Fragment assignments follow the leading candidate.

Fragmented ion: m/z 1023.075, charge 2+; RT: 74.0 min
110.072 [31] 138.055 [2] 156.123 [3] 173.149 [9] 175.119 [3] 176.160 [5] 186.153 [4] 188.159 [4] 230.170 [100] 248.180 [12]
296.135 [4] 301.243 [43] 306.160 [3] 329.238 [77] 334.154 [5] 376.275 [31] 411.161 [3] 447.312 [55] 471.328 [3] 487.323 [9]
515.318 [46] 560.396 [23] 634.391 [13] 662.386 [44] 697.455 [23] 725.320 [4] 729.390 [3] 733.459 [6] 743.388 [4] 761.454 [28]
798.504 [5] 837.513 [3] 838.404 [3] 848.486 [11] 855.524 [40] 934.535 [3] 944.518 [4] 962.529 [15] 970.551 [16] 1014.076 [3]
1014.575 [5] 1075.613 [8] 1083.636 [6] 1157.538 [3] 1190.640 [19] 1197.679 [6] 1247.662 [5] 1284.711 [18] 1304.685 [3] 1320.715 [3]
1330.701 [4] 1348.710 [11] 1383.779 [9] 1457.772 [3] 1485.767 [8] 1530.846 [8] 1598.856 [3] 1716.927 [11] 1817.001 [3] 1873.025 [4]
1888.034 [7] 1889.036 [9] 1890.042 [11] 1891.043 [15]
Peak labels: 110.072 = imm(H) | 230.170 = cleaved tag | 296.135 = GTH internal | 301.243 = a1 | 306.160 = WF-CO internal | 329.238 = b1 | 334.154 = WF internal | 376.275 = y1 | 411.161 = DGTH internal | 447.312 = y2 | 487.323 = a2 | 515.318 = b2 | 560.396 = y3 | 634.391 = a3 | 662.386 = b3 | 697.455 = y4 | 733.459 = a4 | 743.388 = b11^2 | 761.454 = b4 | 798.504 = y5 | 837.513 = y6-H2O | 848.486 = b5 | 855.524 = y6 | 934.535 = a6 | 944.518 = b6-H2O | 962.529 = b6 | 970.551 = y7 | 1014.076 = parent-H2O^2 | 1014.575 = parent-NH3^2 | 1075.613 = b7 | 1083.636 = y8 | 1190.640 = b8 | 1197.679 = y9 | 1247.662 = b9 | 1284.711 = y10 | 1320.715 = a10 | 1330.701 = b10-H2O | 1348.710 = b10 | 1383.779 = y11 | 1457.772 = a11 | 1485.767 = b11 | 1530.846 = y12 | 1598.856 = b12 | 1716.927 = y13
Proposed peptide: [TMT6plex]-VWFVSNIDGTHIAK[TMT6plex], 0.99
Monoisotopic mass: 2044.1511 Da
Intensity explained: 88%
Bond coverage: 13 of 13
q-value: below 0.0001
Precursor neutral mass: 2044.135 Da
Order taken from the database: none

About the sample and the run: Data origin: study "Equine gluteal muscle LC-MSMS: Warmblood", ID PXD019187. Species: Equus caballus. Sample details: strain: Warmblood; material: gluteus medius muscle; mixed groups: myofibrillar myopathy and control horses in one TMT10 set; extract: RIPA buffer protein extract, tryptic peptides. For digestion, trypsin was used. The instrument used was Q Exactive HF.